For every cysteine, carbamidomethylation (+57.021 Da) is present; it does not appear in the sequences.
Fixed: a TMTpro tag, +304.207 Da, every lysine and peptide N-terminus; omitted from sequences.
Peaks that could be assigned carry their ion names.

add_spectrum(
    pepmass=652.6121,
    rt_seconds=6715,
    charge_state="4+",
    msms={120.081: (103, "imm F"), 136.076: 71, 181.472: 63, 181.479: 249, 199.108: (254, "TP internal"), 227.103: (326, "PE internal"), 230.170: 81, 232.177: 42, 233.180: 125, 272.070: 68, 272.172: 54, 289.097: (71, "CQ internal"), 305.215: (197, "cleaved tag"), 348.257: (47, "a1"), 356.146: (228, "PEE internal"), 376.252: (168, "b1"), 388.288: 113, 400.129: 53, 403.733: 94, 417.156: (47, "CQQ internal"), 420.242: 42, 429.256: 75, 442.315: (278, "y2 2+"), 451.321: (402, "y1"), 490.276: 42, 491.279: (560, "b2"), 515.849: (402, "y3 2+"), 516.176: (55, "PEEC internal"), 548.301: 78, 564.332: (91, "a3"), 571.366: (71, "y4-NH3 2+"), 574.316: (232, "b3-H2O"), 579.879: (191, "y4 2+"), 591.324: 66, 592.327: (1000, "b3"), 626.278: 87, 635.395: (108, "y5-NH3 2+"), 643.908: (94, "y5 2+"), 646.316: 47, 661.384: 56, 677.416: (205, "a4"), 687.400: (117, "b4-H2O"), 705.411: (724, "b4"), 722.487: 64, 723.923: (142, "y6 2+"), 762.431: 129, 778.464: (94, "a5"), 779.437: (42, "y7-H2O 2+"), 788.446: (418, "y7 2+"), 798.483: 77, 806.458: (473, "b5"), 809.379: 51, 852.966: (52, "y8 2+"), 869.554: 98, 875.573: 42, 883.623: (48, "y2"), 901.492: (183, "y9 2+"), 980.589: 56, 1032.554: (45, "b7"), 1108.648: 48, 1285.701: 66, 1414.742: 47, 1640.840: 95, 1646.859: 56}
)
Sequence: ADTLTPEECQQFKK
Confidence: 0.99
Next best: none
Mods: only the fixed ones
Bond coverage: 13 of 13
Measured neutral mass: 2606.419 Da
Order not shown by the fragments: none

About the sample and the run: The study covers Homo sapiens and Mus musculus. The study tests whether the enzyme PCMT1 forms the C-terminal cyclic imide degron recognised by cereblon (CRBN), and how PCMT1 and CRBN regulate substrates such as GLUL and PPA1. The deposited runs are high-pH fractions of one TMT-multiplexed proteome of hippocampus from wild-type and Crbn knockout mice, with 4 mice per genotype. Proteins were proteolysed with trypsin. Instrument: Orbitrap Eclipse; fragmentation: HCD.